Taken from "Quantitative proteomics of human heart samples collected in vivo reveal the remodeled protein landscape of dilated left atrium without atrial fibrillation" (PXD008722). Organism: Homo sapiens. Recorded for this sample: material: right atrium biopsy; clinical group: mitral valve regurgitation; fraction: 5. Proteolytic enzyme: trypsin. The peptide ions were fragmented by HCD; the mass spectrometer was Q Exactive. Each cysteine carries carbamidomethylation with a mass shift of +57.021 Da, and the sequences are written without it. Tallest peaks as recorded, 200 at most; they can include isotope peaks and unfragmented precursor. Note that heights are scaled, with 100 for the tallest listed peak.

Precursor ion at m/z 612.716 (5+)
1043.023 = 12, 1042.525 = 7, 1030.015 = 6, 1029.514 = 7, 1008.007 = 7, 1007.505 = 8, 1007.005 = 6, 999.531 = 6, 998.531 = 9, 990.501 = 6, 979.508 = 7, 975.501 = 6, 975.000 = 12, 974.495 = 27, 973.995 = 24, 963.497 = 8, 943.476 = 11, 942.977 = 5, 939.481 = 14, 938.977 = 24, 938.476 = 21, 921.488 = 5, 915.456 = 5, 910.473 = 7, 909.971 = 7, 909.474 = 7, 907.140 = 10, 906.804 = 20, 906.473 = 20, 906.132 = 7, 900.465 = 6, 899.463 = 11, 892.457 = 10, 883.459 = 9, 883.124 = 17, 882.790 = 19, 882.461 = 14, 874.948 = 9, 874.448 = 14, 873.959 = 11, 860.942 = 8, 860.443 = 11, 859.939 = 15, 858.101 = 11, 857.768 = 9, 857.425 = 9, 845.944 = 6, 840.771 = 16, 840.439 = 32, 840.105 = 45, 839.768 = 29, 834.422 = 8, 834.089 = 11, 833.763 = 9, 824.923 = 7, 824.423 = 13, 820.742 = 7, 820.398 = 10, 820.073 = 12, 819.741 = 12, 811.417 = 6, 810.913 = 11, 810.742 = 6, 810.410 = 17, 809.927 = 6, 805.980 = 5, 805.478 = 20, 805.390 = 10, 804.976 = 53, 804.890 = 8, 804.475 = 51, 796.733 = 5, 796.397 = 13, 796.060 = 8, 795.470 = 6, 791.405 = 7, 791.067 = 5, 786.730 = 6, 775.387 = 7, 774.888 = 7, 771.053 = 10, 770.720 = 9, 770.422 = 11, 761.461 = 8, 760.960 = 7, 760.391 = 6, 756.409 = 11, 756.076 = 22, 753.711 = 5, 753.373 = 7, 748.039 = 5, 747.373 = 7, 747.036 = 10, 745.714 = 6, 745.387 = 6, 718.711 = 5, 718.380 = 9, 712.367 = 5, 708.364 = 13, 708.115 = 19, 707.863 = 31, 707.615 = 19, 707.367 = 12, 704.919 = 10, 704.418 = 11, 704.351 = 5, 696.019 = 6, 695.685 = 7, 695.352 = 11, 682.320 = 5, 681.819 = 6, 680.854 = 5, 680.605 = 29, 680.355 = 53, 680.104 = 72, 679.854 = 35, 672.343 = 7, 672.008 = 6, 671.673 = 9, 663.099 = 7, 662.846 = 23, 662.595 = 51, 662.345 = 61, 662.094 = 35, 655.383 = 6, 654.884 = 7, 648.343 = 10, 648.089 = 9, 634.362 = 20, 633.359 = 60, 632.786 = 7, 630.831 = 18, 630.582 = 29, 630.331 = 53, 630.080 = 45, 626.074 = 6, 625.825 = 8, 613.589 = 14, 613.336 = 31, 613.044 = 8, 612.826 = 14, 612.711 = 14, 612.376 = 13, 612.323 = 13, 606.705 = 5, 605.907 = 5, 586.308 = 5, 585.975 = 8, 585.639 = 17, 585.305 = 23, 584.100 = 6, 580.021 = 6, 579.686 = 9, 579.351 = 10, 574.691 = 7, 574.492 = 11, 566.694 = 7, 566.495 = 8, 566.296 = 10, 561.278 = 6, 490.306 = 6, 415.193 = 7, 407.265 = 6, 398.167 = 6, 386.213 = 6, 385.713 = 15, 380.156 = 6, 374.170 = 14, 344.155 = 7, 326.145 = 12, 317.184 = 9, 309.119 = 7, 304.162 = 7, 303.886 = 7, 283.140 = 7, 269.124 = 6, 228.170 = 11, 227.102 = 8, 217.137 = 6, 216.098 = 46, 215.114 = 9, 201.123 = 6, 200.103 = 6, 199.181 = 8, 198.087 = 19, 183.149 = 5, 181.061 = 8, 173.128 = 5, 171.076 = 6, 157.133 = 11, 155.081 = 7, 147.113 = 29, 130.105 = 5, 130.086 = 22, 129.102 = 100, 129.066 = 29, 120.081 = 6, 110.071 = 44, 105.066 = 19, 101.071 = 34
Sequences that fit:
1. GASQAGAPQGRVPEARPNSMVVEHPEFLK (0.90)
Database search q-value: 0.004
Protein match: Gelsolin (GSN, P06396)
Location: 33-61
Peak identities: {"147.11": "y1", "407.27": "y3", "633.36": "y5", "317.18": "y5^2", "770.42": "y6", "385.71": "y6^2", "899.46": "y7", "998.53": "y8", "585.31": "y15^3", "990.50": "y17^2", "839.77": "y22^3", "882.46": "y24^3", "906.13": "y25^3", "129.07": "b2", "216.10": "b3", "344.16": "b4", "415.19": "b5", "129.10": "y1-18", "130.09": "y1-17", "198.09": "b3-18", "326.15": "b4-18", "398.17": "b5-17", "101.07": "a2", "612.71": "parent^5", "200.10": "int AGA", "283.14": "int PQG", "374.17": "int PEF", "110.07": "imm(H)", "120.08": "imm(F)", "130.11": "y1-18 isotope", "386.21": "y6^2 isotope", "585.64": "y15^3 isotope", "585.98": "y15^3 2nd isotope", "586.31": "y15^3 3rd isotope", "634.36": "y5 isotope", "840.11": "y22^3 isotope", "840.44": "y22^3 2nd isotope", "840.77": "y22^3 3rd isotope", "882.79": "y24^3 isotope", "883.12": "y24^3 2nd isotope", "883.46": "y24^3 3rd isotope", "900.47": "y7 isotope", "906.47": "y25^3 isotope", "906.80": "y25^3 2nd isotope", "907.14": "y25^3 3rd isotope", "999.53": "y8 isotope"}